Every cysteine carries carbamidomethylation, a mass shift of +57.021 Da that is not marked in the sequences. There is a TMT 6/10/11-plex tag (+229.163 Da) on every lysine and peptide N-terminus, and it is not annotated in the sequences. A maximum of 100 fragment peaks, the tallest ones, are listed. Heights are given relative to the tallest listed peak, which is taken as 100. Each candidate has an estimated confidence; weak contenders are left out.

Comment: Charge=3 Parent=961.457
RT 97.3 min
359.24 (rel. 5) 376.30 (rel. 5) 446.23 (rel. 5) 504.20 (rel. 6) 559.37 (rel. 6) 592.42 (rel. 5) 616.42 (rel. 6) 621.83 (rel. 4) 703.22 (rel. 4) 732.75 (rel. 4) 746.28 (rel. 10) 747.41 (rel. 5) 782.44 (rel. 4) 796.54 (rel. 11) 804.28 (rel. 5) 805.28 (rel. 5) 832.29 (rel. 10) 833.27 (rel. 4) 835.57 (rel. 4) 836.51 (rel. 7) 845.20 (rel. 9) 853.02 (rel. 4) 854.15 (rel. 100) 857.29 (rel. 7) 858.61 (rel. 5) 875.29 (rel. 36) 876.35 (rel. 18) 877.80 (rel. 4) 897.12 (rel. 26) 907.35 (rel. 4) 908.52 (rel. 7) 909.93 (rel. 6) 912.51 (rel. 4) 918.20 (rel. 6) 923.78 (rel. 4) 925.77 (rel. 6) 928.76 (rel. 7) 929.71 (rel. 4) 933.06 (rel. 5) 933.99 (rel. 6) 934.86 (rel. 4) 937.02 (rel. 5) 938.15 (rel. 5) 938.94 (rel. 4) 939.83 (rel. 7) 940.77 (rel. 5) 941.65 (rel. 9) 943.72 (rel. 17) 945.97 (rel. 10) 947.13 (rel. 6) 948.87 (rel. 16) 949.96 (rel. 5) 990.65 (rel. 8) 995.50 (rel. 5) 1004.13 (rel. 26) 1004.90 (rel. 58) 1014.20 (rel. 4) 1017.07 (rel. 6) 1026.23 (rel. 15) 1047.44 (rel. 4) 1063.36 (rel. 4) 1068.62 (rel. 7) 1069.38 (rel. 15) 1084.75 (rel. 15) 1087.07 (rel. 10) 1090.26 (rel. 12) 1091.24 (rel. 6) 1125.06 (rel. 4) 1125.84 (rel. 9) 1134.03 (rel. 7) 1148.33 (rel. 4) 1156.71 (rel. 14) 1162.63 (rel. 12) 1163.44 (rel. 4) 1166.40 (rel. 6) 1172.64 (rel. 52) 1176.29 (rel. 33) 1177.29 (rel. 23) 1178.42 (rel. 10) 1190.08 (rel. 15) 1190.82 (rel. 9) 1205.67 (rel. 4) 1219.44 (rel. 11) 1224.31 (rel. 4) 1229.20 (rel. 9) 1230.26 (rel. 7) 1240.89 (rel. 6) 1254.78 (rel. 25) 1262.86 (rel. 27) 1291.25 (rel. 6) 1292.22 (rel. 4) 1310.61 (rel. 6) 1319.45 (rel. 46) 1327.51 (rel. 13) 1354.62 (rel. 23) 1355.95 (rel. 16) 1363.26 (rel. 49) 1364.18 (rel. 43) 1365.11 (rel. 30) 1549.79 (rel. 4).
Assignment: ESLGSEEESGKDWDELEEEAR
Certainty: almost certain
PTMs: only the fixed ones
Calculated mass: 2881.3507 Da
From protein: FACT complex subunit SPT16 (SUPT16H, Q9Y5B9)
Annotation: {"359.24": "b1", "446.23": "b2", "504.20": "y4", "703.22": "b5", "746.28": "y6", "747.41": "y6 M+1", "796.54": "b11²⁺", "832.29": "b6", "833.27": "b6 M+1", "854.15": "b12²⁺", "857.29": "y7-H2O", "875.29": "y7", "876.35": "y7 M+1", "897.12": "y13²⁺", "1004.90": "b14²⁺", "1026.23": "y15²⁺", "1069.38": "b15²⁺", "1090.26": "b8 or y16²⁺", "1125.84": "b16²⁺", "1134.03": "y17²⁺", "1162.63": "y18²⁺", "1176.29": "y9", "1190.08": "b17²⁺", "1219.44": "y19²⁺", "1254.78": "b18²⁺", "1262.86": "y20²⁺", "1291.25": "y10", "1292.22": "y10 M+1", "1319.45": "b19²⁺", "1354.62": "b20²⁺"}

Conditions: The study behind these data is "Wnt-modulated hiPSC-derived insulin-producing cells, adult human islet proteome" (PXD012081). This sample is of Homo sapiens origin. Proteins were cut into peptides with trypsin. Spectra were acquired by CID fragmentation; the instrument was Orbitrap Fusion. MS2 resolution: low (0.5 m/z tolerance).